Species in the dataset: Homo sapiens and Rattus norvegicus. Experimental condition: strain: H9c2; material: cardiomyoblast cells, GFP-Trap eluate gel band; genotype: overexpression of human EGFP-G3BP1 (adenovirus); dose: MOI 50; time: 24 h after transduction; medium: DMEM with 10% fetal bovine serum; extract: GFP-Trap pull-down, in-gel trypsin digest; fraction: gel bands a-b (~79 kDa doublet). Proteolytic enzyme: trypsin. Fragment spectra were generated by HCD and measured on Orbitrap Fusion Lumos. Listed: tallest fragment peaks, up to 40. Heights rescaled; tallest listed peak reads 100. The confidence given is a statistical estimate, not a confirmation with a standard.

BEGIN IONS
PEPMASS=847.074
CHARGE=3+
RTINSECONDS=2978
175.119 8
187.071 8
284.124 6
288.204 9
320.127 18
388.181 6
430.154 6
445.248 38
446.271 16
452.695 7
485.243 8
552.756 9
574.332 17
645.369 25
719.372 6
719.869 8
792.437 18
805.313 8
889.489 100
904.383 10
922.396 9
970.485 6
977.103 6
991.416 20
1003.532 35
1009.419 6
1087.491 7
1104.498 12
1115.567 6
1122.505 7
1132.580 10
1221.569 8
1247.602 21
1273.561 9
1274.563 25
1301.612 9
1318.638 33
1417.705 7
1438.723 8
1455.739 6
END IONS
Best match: VSNSGGSM(+15.99)SVSLVADENPFAQSALR
Estimated confidence: 99%
Lower-ranked matches: none found
Modifications: oxidation on M8
Molecular formula: C105H171N31O40S
Monoisotopic mass: 2538.2020 Da
Matched intensity: 78%
Backbone bonds with an ion: 15 of 24
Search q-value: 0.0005
Protein: Gelsolin (Gsn, Q68FP1)
Position in protein: 301-325
Taxon: Rattus norvegicus
Observed mass: 2538.200 Da
Ion assignments: 175.12 = y1; 288.20 = y2; 446.27 = y4; 574.33 = y5; 645.37 = y6; 792.44 = y7; 889.49 = y8; 445.25 = y8++; 1003.53 = y9; 1132.58 = y10; 1247.60 = y11; 1318.64 = y12; 1417.71 = y13; 388.18 = b4; 922.40 = b10; 1009.42 = b11; 1122.51 = b12; 1221.57 = b13; 1301.61 = y12-NH3; 284.12 = b3-NH3; 805.31 = b9-H2O; 904.38 = b10-H2O; 991.42 = b11-H2O; 1104.50 = b12-H2O; 187.07 = internal-AD; 430.15 = internal-ADEN